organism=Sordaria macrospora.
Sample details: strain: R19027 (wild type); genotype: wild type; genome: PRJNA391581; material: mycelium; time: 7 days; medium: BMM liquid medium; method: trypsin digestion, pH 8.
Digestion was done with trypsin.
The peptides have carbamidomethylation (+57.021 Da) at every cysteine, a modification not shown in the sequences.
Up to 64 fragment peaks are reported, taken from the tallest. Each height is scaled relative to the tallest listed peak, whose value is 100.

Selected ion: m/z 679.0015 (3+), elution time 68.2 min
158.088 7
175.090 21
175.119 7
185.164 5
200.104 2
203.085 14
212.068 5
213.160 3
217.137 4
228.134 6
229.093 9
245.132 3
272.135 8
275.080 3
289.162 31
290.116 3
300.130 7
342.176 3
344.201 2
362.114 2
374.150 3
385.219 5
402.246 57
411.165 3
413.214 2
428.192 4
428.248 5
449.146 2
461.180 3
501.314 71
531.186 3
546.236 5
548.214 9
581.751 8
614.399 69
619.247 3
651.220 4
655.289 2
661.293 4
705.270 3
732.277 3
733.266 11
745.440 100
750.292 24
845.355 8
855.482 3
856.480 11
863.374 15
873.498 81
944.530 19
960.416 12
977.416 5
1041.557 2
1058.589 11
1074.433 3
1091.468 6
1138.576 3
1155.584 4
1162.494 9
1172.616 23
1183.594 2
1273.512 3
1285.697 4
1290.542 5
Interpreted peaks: 175.090 = a2; 175.119 = y1; 185.164 = int. VI-CO; 200.104 = int. AQ; 203.085 = b2; 213.160 = int. VI; 217.137 = int. ML-CO; 228.134 = int. IN; 229.093 = int. NN; 245.132 = int. ML; 272.135 = y3-NH3; 275.080 = int. CN; 289.162 = y3; 290.116 = b3; 300.130 = int. NNA; 342.176 = int. INN; 344.201 = int. MLV; 362.114 = int. SCN; 374.150 = int. CNV; 385.219 = y4-NH3; 402.246 = y4; 413.214 = int. INNA; 449.146 = int. SSCN; 461.180 = int. SCNV; 501.314 = y5; 614.399 = y6; 651.220 = b6; 732.277 = b7-H2O; 733.266 = b7-NH3; 745.440 = y7; 750.292 = b7; 845.355 = b8-H2O; 856.480 = y8-NH3; 863.374 = b8; 873.498 = y8; 944.530 = y9; 977.416 = b9; 1041.557 = y10-NH3; 1058.589 = y10; 1074.433 = b10-NH3; 1091.468 = b10; 1155.584 = y11-NH3; 1162.494 = b11; 1172.616 = y11; 1273.512 = b12-NH3; 1285.697 = y12; 1290.542 = b12
First choice: AMSSCNVINNAQMLVIGGR (almost certain, 99%)
PTMs: only the fixed ones
Calculated monoisotopic mass: 2033.9809 Da
Mass error: +0.9 ppm
Intensity explained: 90%
Protein's organism: Sordaria macrospora
Measured neutral mass: 2033.983 Da
Order not fixed by the main ion series: A1-M2, S4-N6